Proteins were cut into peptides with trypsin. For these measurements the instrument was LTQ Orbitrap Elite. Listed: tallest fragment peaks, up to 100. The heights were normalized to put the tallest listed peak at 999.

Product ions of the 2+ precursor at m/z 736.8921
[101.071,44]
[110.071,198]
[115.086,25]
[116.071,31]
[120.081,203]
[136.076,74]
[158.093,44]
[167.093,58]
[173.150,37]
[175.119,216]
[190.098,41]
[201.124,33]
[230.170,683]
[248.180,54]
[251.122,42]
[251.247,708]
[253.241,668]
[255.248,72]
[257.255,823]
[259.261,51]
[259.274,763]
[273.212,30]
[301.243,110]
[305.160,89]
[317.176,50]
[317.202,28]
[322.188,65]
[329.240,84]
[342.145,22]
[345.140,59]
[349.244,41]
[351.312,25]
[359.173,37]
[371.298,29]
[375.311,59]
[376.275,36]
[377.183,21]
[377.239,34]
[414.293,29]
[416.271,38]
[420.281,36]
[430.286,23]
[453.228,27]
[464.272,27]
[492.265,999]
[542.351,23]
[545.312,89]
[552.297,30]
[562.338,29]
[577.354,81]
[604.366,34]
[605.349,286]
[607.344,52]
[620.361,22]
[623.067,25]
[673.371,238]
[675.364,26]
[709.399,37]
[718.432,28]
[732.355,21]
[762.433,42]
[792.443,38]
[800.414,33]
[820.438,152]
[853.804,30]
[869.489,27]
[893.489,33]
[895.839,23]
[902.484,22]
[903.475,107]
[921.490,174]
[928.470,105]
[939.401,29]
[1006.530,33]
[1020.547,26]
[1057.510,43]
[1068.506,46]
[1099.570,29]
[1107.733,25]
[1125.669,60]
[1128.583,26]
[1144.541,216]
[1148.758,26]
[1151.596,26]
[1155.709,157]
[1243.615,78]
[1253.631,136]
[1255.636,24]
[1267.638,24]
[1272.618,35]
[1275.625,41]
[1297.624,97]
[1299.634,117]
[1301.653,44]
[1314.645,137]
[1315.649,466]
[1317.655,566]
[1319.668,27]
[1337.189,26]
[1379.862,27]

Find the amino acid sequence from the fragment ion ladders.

Precursor m/z 736.8921 at 2+ works out to 1471.770 Da neutral mass.

y series read C-terminus first; origin at water plus a proton (19.018):
y1 175.119: +156.101 = R
y2 322.188: +147.069 = F
y3 453.228: +131.040 = M
y4 552.297: +99.069 = V
y6 800.414: +248.117 = maybe F + T; order not shown
y7 928.470: +128.056 = Q
y8 1057.510: +129.040 = E
y9 1144.541: +87.031 = S
Step from the last y ion to MH+: 328.24 = V with the terminal +229.16

Stepping through the b ions from the N-terminus, beginning from a proton (1.007):
b1 329.240: +328.233 = V with the terminal +229.16
b2 416.271: +87.031 = S
b3 545.312: +129.041 = E
b4 673.371: +128.059 = Q
b5 820.438: +147.067 = F
b6 921.490: +101.052 = T
b7 1020.547: +99.057 = V
b8 1151.596: +131.049 = M
Whole peptide (MH+, less water) minus the last b ion: 303.17 = maybe F + R; order not shown

The peptide matched here is (+229.16)-VSEQFTVMFR; its mass is calculated as 1471.770 Da.

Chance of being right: 99%
Peak identities:
Q immonium 101.07
F immonium 120.08
y1-NH3 158.09
y1 175.12
intact tag 230.17
a1 301.24
y2-NH3 305.16
y2 322.19
b1 329.24
b2 416.27
y3 453.23
b3 545.31
y4 552.30
b4 673.37
a5 792.44
y6 800.41
b5 820.44
a6 893.49
b6-H2O 903.48
b6 921.49
y7 928.47
b7 1020.55
y8 1057.51
y9 1144.54
b8 1151.60